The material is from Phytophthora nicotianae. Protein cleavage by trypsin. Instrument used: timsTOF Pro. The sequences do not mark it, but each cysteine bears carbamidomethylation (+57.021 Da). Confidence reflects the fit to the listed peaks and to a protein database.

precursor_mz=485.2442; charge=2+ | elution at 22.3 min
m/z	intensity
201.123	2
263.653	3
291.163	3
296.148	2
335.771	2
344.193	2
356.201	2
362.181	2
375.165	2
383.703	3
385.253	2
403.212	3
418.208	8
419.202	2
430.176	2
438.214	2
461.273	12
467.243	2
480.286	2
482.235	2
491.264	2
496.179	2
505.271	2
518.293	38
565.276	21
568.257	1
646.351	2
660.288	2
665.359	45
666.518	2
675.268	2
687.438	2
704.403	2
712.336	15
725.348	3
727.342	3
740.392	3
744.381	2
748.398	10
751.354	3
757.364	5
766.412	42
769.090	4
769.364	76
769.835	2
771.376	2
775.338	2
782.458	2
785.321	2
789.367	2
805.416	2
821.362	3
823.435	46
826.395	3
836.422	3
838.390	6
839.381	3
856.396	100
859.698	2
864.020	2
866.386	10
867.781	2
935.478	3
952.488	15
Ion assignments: 418.21 y(3) +NER, 565.28 y(4) +F, 712.34 y(5) +F, 769.36 y(6) +G, 856.40 y(7) +S, 201.12 b(2) +LS, 751.35 y(6)-H2O, 838.39 y(7)-H2O, 839.38 y(7)-NH3
Peptide: LSGFFNER
Estimated confidence: 0.98
Alternative assignments: none in contention
Mods: none | Bond coverage: 5 of 7 | Stretches of unproven order: N6-R8